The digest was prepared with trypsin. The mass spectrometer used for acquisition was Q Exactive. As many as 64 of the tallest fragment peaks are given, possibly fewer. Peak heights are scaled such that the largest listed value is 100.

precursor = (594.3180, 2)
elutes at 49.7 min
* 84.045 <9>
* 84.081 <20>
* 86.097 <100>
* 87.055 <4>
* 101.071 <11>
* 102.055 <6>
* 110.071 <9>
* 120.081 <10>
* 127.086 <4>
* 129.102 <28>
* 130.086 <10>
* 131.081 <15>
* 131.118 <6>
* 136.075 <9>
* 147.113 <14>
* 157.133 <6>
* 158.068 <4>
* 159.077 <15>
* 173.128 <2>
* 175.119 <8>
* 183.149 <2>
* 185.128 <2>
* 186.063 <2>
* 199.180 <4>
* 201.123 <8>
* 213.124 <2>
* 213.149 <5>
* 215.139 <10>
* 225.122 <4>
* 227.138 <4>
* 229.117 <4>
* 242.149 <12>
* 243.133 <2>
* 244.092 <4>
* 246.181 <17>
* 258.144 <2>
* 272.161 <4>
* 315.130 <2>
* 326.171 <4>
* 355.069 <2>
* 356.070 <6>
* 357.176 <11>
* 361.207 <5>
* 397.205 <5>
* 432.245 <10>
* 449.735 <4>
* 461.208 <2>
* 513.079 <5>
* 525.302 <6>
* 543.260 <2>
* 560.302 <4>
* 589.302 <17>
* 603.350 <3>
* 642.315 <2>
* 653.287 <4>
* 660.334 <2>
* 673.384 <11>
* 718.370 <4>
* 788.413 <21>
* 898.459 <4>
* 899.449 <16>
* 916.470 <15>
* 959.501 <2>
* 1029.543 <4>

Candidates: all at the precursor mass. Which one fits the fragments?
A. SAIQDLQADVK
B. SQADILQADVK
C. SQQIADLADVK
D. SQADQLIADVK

Best fit: A

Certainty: 0.99
Ions assigned:
m/z 86.10: immonium L/I
m/z 129.10: y1-H2O+
m/z 788.41: y7+
m/z 84.08: immonium K-NH3
m/z 246.18: y2+
m/z 899.45: y8-NH3+
m/z 916.47: y8+
m/z 131.08: a2+
m/z 159.08: b2+
m/z 147.11: y1+
m/z 242.15: int(IQ)
m/z 673.38: y6+
m/z 357.18: int(IQD)
m/z 101.07: immonium Q
m/z 432.25: y4+
m/z 130.09: y1-NH3+
m/z 84.05: immonium Q-NH3
m/z 201.12: int(DL-CO)
m/z 157.13: int(AI-CO)
m/z 361.21: y3+
m/z 1029.54: y9+
m/z 560.30: y5+
m/z 229.12: int(DL)
m/z 449.74: y8-H2O++
m/z 244.09: int(QD)
m/z 272.16: b3+
m/z 898.46: y8-H2O+
m/z 315.13: int(QAD)
m/z 185.13: int(AI)